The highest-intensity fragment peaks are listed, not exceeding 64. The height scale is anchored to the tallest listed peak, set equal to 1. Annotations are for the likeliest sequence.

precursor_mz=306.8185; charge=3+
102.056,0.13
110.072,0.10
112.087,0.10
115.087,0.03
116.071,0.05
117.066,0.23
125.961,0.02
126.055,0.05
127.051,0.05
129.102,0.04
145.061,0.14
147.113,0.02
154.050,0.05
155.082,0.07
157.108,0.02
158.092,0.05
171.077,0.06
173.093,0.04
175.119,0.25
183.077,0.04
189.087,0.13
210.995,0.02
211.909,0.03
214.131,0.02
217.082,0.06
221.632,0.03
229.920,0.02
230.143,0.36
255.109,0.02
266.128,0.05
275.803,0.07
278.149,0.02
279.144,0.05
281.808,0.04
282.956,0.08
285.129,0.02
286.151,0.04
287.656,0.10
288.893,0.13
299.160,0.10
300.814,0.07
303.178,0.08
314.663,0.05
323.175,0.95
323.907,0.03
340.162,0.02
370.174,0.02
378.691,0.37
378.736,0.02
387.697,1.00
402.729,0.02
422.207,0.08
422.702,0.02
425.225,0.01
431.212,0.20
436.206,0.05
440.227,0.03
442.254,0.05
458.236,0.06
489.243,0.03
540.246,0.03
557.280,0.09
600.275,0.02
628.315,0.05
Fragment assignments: y1 +R 175.119; y2 +Q 303.178; y3 2+ +R 230.143; y4 2+ +D 287.656; y5 2+ +A 323.175; y6 2+ +E 387.697; y7 2+ +S 431.212; b2 +GS 145.061; y1-H2O 157.108; y1-NH3 158.092; y2-NH3 286.151; y3-NH3 442.254; y3-NH3 2+ 221.632; y4-NH3 557.280; y4-NH3 2+ 279.144; y5-NH3 628.315; y5-NH3 2+ 314.663; y6-H2O 2+ 378.691; y7-H2O 2+ 422.207; y7-NH3 2+ 422.702; b2-H2O 127.051; a2 117.066; parent-H2O 3+ 300.814; int. SE-CO 189.087; int. SE 217.082; E immonium 102.056; R-NH3 immonium 112.087
Possible sequences:
1) GSEADRQR	confident, 99%
Modifications: none; Calculated monoisotopic mass: 917.4315 Da; Error: +2.4 ppm; Intensity explained: 76%; Protein match: Methionine--tRNA ligase, cytoplasmic (MARS1, P56192); Protein positions: 730-737; Organism: Homo sapiens; Neutral mass: 917.434 Da; Order not shown by the fragments: none

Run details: Taxon: Homo sapiens. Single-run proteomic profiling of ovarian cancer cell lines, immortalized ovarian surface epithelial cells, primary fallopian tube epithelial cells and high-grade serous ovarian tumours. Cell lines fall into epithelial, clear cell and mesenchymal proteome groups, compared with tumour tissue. Experimental condition: material: cell line; strain: IGROV1CP. Protein cleavage by trypsin. Note that fragmentation was by HCD.